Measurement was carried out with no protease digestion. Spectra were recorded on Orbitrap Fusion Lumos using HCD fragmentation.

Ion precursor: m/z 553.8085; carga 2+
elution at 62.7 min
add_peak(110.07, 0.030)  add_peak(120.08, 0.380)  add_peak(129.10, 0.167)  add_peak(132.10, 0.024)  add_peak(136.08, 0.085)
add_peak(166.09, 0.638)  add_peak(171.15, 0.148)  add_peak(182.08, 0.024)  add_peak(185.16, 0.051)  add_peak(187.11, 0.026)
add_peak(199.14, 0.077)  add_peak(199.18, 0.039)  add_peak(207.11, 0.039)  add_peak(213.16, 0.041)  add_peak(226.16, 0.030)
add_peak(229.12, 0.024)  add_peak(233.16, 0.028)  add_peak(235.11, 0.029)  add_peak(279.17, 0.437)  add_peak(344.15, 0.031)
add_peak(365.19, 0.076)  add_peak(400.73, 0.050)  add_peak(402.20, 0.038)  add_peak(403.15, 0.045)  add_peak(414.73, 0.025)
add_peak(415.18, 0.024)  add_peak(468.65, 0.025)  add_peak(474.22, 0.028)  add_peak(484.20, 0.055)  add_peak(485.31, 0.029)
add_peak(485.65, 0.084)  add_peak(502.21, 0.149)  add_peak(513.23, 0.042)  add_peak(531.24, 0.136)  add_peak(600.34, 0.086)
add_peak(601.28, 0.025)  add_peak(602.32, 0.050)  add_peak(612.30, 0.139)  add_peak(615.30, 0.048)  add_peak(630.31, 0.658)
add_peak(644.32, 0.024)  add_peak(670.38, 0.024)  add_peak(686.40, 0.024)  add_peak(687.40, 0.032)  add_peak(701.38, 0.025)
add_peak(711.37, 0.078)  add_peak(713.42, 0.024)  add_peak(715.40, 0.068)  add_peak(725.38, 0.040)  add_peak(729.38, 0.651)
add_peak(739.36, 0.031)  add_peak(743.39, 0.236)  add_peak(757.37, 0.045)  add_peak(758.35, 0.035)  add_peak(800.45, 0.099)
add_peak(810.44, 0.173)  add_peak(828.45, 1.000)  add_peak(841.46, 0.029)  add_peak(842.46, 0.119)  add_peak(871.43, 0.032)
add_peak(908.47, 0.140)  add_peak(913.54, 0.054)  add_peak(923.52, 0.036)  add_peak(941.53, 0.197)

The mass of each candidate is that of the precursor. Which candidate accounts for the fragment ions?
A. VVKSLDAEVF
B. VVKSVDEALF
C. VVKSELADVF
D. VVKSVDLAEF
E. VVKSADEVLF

The peptide is VVKSADEVLF (E). Matched fragment ions of the b and y series: 6 for A, 7 for B, 5 for C, 4 for D and 11 for E.

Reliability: 0.99
Fragment annotation: 828.45: b8, 729.38: b7, 166.09: y1, 279.17: y2, 120.08: immonium F, 941.53: b9, 810.44: b8-H2O, 171.15: a2, 908.47: y8, 800.45: a8, 600.34: b6, 711.37: b7-H2O, 199.14: b2, 365.19: b7(2+), 913.54: a9, 185.16: int(VL-CO), 403.15: int(SADE), 213.16: int(VL), 402.20: int(KSAD), 923.52: b9-H2O, 344.15: int(DEV), 485.31: b5, 701.38: a7, 414.73: b8(2+), 229.12: int(EV), 415.18: int(ADEV)